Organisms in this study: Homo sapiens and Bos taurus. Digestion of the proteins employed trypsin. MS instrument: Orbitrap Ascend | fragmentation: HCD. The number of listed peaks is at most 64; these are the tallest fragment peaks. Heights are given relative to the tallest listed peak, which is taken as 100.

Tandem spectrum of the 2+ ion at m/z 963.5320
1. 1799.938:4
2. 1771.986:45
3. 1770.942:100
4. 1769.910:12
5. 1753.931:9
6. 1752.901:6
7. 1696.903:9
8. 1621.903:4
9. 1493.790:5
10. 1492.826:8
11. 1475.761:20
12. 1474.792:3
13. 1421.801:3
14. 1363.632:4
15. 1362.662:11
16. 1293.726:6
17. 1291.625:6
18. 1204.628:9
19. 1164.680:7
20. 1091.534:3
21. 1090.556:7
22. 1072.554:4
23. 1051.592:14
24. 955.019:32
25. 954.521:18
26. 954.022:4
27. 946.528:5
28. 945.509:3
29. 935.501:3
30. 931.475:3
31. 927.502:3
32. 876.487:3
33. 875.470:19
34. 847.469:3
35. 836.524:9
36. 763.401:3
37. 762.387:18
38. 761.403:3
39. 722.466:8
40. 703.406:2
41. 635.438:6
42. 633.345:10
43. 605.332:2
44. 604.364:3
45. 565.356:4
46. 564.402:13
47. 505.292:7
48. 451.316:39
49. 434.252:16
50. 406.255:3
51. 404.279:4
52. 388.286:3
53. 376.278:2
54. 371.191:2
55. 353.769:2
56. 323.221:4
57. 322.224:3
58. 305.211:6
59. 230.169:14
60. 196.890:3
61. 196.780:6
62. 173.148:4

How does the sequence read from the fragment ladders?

The precursor has m/z 963.5320 and charge 2+, which gives a neutral mass of 1925.049 Da.

y-ion ladder, read starting at the C-terminus, from H2O plus a proton (19.018):
y1 451.316: +432.298 = K(+304.21)
y2 564.402: +113.086 = L/I
y3 635.438: +71.036 = A
y4 722.466: +87.028 = S
y5 836.524: +114.058 = N
y 1164.680: +328.156 = unidentified residues
y 1293.726: +129.046 = E
y 1421.801: +128.075 = Q
y 1492.826: +71.025 = A
Whole peptide (MH+) minus the last y ion: 433.23 = E with the terminal +304.21

b fragments, read from the N-terminus, starting with one proton (1.007):
b1 434.252: +433.245 = E with the terminal +304.21
b2 505.292: +71.040 = A
b3 633.345: +128.053 = Q
b4 762.387: +129.042 = E
b5 875.470: +113.083 = L/I
b7 1090.556: +215.086 = a gap (could be N + T, or Q + S, in either order)
b9 1291.625: +201.069 = a gap (could be N + S, in either order)
b10 1362.662: +71.037 = A
b11 1475.761: +113.099 = L/I
The whole peptide (MH+ - H2O) lies 432.29 above the last b ion, matching K(+304.21)

From these steps alone: (tmtpro)-EAQEL<215.086>NSALK(tmtpro). Read L as L or I.

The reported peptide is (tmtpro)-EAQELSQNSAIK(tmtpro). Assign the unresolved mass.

SQ weighs 215.091, for the gap of 215.086.
The whole peptide comes to 1925.072 Da, against 1925.049 measured.

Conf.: very strong
Identified fragments: {"whole tag": 305.211, "internal-QEL": 371.191, "a(1)": 406.255, "b(1)": 434.252, "y(1)": 451.316, "b(2)": 505.292, "y(2)": 564.402, "b(3)": 633.345, "y(3)": 635.438, "y(4)": 722.466, "b(4)": 762.387, "y(5)": 836.524, "b(5)": 875.470, "parent-H2O²⁺": 954.521, "parent-NH3²⁺": 955.019, "y(7)": 1051.592, "b(7)-H2O": 1072.554, "b(7)": 1090.556, "y(8)": 1164.680, "b(8)": 1204.628, "b(9)": 1291.625, "y(9)": 1293.726, "b(10)": 1362.662, "y(10)": 1421.801, "y(11)-H2O": 1474.792, "b(11)": 1475.761, "y(11)": 1492.826}